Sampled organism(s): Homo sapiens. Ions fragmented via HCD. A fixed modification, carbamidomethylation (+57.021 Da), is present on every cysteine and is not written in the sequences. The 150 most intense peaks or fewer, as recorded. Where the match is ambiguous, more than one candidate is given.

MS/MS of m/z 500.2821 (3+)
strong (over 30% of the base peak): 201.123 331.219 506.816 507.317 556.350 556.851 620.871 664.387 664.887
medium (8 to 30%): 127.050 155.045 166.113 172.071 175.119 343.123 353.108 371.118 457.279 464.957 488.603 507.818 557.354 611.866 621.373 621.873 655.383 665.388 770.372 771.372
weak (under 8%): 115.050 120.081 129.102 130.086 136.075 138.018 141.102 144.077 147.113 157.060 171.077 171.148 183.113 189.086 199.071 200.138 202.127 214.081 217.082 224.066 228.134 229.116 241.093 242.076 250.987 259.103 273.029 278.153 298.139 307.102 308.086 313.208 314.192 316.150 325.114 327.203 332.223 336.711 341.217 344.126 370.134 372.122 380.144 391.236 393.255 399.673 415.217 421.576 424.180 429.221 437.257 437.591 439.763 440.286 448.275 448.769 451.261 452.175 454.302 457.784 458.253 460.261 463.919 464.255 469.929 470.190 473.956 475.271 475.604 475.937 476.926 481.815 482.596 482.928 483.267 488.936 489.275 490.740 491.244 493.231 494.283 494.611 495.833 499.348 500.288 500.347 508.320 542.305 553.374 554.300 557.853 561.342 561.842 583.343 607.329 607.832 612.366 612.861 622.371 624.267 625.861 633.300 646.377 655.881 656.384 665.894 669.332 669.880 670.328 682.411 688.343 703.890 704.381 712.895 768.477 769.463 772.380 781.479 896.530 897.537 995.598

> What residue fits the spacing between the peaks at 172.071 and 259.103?
Taking the difference yields 87.032, in agreement with serine (S), residue mass 87.032.

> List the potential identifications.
{"GNSEVVQLLLDRR": 0.99}

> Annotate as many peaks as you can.
y1+ (175.119), y2+ (331.219), y2++ (166.113), y5++ (336.711), y6++ (393.255), y7++ (457.279), y8++ (506.816), y9++ (556.350), y10++ (620.871), y11++ (664.387), b2+ (172.071), b3+ (259.103), y2-H2O+ (313.208), y2-NH3+ (314.192), y3-NH3+ (429.221), y4-NH3+ (542.305), y5-NH3+ (655.383), y6-NH3+ (768.477), y7-NH3+ (896.530), y7-H2O++ (448.275), y7-NH3++ (448.769), y8-NH3+ (995.598), y10-H2O++ (611.866), y12-NH3++ (712.895), b2-NH3+ (155.045), b3-H2O+ (241.093), b3-NH3+ (242.076), b4-H2O+ (370.134), b4-NH3+ (371.118), b5-NH3+ (470.190), a2+ (144.077), prec-H2O+++ (494.283), prec-NH3+++ (494.611), internal-SE-CO (189.086), internal-SE-H2O (199.071), internal-VQ-CO (200.138), internal-EV-CO (201.123), internal-SE (217.082), internal-VQ (228.134), internal-EV (229.116), internal-SEV-H2O (298.139), internal-SEV (316.150), internal-VVQ (327.203), internal-VQL (341.217), internal-SEVV (415.217), internal-VVQL (440.286), internal-VQLL (454.302), internal-EV-CO iso1 (202.127), y2+ iso1 (332.223), b4-NH3+ iso1 (372.122), y7++ iso1 (457.784), y8++ iso1 (507.317), y8++ iso2 (507.818), y8++ iso3 (508.320), y9++ iso1 (556.851), y9++ iso2 (557.354), y9++ iso3 (557.853), y10-H2O++ iso1 (612.366), y10++ iso1 (621.373), y10++ iso2 (621.873), y10++ iso3 (622.371), y5-NH3+ iso1 (656.384), y11++ iso1 (664.887), y11++ iso2 (665.388), y11++ iso3 (665.894), y7-NH3+ iso1 (897.537)